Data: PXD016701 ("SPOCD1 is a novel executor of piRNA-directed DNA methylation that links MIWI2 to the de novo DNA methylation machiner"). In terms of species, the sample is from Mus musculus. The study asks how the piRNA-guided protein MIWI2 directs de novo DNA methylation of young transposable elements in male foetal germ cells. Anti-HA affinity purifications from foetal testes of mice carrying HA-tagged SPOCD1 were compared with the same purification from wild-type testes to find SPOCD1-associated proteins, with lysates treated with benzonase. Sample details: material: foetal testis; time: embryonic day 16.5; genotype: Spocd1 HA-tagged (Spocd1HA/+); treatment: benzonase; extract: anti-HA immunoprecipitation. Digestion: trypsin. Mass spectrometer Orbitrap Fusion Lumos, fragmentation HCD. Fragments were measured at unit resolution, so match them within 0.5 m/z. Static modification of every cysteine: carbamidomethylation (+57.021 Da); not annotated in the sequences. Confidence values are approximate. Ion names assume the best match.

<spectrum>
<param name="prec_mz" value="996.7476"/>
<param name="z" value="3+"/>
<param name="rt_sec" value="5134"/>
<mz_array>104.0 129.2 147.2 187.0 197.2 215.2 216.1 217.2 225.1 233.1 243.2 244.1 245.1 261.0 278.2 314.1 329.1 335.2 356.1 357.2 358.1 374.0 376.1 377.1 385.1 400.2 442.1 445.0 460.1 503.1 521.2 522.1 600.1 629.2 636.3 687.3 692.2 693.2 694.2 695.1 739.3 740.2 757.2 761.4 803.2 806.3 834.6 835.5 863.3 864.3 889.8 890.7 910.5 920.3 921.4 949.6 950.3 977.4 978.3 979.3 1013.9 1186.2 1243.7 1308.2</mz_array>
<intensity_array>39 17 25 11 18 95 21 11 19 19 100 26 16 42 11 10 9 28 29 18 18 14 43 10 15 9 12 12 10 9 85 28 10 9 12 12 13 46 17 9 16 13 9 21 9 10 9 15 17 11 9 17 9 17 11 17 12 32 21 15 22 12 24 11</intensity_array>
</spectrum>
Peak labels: 243.2 = b2, 215.2 = a2, 521.2 = y5, 693.2 = y7, 261.0 = y5 2+ or y2-NH3, 104.0 = immonium M, 977.4 = y11, 356.1 = b3-H2O, 522.1 = y5 13C, 335.2 = y3, 147.2 = y1, 1013.9 = y20 2+, 761.4 = y15 2+, 978.3 = y11 13C, 225.1 = b2-H2O, 694.2 = y7 13C, 863.3 = y9, 920.3 = y10, 949.6 = y18 2+, 374.0 = b3, 687.3 = b6-H2O, 636.3 = y6, 278.2 = y2, 921.4 = y10 13C, 864.3 = y9 13C, 806.3 = y8, 503.1 = b4
Candidates:
1. ELMEDSAGEGATQFHDYEGGGIGDGEGMK with an M+1 precursor (high)
Molecular formula: C123H183N33O50S2; Theoretical neutral mass: 2986.2233 Da; Explained intensity: 60%; Cleavages seen: 16 of 28; Species: Mus musculus; Observed mass: 2987.221 Da (M+1 peak)